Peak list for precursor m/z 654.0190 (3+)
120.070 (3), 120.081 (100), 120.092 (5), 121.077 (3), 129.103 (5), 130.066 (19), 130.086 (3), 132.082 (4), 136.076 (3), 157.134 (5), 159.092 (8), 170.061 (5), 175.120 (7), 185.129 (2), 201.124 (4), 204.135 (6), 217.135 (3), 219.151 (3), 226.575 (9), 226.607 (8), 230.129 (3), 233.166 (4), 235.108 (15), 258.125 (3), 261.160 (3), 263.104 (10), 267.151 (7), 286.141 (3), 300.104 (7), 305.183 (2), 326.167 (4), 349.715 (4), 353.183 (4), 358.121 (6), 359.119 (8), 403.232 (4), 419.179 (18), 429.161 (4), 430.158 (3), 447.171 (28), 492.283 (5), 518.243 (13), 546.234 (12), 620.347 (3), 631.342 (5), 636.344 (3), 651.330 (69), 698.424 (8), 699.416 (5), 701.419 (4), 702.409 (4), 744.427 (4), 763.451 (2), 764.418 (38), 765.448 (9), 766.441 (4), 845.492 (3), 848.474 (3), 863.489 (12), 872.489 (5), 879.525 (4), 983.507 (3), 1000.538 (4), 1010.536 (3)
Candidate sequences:
- DFVSLGDLLQQIDIAQGK, 0.90
Modified residues: none; Molecular formula: C87H142N22O29; Monoisotopic mass: 1959.0313 Da; Intensity explained: 29%; Bond coverage: 7 of 17; Order taken from the database: D1-F2, V3-L9, D13-I14, A15-Q16, G17-K18
Explained peaks:
120.070 3 ?
120.081 100 imm. F
120.092 5 ?
121.077 3 ?
129.103 5 y1-H2O+
130.066 19 ?
130.086 3 y1-NH3+
132.082 4 ?
136.076 3 ?
157.134 5 ?
159.092 8 ?
170.061 5 ?
175.120 7 ?
185.129 2 ?
201.124 4 ?
204.135 6 y2+
217.135 3 ?
219.151 3 ?
226.575 9 ?
226.607 8 ?
230.129 3 ?
233.166 4 ?
235.108 15 a2+
258.125 3 ?
261.160 3 ?
263.104 10 b2+
267.151 7 ?
286.141 3 internal LGD
300.104 7 ?
305.183 2 ?
326.167 4 ?
349.715 4 ?
353.183 4 ?
358.121 6 ?
359.119 8 ?
403.232 4 y4+
419.179 18 ?
429.161 4 ?
430.158 3 ?
447.171 28 ?
492.283 5 ?
518.243 13 ?
546.234 12 ?
620.347 3 ?
631.342 5 y6+
636.344 3 ?
651.330 69 ?
698.424 8 ?
699.416 5 ?
701.419 4 ?
702.409 4 ?
744.427 4 y7+
763.451 2 ?
764.418 38 ?
765.448 9 ?
766.441 4 ?
845.492 3 ?
848.474 3 ?
863.489 12 ?
872.489 5 y8+
879.525 4 ?
983.507 3 y9-NH3+
1000.538 4 y9+
1010.536 3 ?

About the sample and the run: Source organism: Arabidopsis thaliana. Experimental condition: strain: Col-0; genotype: wild type; treatment: 15N metabolic labelling. The sample was digested using trypsin. The measurements used Orbitrap Exploris 240 as the mass spectrometer and HCD for fragmentation.